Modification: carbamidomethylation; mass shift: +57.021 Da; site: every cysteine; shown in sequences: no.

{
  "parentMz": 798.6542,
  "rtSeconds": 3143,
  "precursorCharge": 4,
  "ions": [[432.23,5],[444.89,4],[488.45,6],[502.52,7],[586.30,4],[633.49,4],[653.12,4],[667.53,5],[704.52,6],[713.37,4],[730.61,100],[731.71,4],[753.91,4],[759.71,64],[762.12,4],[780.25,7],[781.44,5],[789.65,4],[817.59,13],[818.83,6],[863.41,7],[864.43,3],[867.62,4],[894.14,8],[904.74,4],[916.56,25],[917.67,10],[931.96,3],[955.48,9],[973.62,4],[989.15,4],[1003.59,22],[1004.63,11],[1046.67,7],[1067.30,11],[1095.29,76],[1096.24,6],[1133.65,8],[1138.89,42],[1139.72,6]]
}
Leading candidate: FRWITLVSPDDQDGTELLLEPNEHPAAK
ID confidence: 0.90
Modified residues: none | Mass error: -1.8 ppm | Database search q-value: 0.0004 | Protein match: Uncharacterized protein YurT (yurT, O32161) | Protein positions: 37-64 | Species: Bacillus subtilis | Precursor neutral mass: 3190.588 Da | Order not shown by the fragments: F1-T5, D11-Q12, D13-E20, P21-K28
Ion assignments: 432.23 y8++ | 586.30 b4-NH3 | 704.52 b5 | 730.61 y20+++ | 759.71 y21+++ | 817.59 b6 | 863.41 y8 | 864.43 y8 13C | 867.62 y16++ | 916.56 b7 | 917.67 b7 13C | 989.15 y18++ | 1003.59 b8 | 1004.63 b8 13C | 1046.67 y19++ | 1095.29 y20++ | 1138.89 y21++

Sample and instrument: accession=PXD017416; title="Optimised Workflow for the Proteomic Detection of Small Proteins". The sample was taken from Bacillus subtilis subsp. subtilis str. 168. The sample: strain: 168 trp+; material: cells (intracellular proteins); extract: Lys-C digest; method: LTQ Orbitrap Elite, CID. The data were collected using CID fragmentation. Fragment masses are of low resolution, good to about 0.5 m/z.